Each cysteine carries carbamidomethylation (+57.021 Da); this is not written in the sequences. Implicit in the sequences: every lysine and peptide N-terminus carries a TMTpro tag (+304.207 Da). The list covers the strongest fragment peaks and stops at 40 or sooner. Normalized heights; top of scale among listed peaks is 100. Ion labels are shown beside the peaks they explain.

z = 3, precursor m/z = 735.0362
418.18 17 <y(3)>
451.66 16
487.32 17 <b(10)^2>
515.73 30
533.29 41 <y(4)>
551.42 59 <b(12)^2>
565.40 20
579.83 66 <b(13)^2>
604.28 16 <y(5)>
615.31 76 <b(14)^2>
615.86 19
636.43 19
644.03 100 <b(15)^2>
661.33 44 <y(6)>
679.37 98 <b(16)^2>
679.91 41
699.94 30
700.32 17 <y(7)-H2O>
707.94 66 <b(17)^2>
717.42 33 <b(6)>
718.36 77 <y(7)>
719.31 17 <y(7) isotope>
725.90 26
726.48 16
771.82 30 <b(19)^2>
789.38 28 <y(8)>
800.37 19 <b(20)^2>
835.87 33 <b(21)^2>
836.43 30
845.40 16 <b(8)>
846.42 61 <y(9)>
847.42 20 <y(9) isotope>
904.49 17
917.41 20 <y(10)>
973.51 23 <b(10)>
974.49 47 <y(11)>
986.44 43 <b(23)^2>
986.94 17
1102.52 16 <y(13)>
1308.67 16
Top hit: GGGVAAGAGAGAGAGAGAGGADWGR (confidence 99%)
Elemental formula: C85[13C]7H144N30[15N]2O31; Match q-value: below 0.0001; Species: Streptomyces formicae; Stretches of unproven order: G1-A6, G7-A8, G9-A10, G11-A12, G24-R25

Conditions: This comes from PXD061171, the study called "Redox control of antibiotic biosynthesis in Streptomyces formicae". Source species: Streptomyces formicae. The peptides come from proteins digested with trypsin. Note that the data were acquired on Orbitrap Eclipse with CID fragmentation. Low-resolution MS/MS; allow 0.5 m/z on fragment masses.